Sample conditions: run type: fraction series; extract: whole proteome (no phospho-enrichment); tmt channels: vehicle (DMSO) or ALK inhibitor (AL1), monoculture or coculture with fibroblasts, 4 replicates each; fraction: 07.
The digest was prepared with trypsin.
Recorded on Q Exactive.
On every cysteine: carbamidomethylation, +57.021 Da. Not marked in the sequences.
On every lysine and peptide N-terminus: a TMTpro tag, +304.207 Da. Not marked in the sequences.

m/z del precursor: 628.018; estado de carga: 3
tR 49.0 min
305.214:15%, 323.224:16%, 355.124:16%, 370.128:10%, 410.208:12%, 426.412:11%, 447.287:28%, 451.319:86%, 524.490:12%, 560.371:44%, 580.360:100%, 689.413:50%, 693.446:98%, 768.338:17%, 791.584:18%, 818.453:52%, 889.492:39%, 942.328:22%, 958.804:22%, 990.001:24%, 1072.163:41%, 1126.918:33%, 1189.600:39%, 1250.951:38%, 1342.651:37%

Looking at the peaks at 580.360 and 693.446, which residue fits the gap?
The difference is 113.086, which corresponds to leucine or isoleucine (L/I), residue mass 113.084.

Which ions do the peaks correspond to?
- tag ion, 305.214
- b2, 447.287
- y1, 451.319
- b3, 560.371
- y2, 580.360
- b4, 689.413
- y3, 693.446
- b5, 818.453
- b6, 889.492
- b9, 1189.600

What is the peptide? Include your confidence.
AALEEANGEIEK
Conf.: near certain, 99%
Also possible: none close

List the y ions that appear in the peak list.
y1, y2 and y3.

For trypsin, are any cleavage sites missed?
No, none.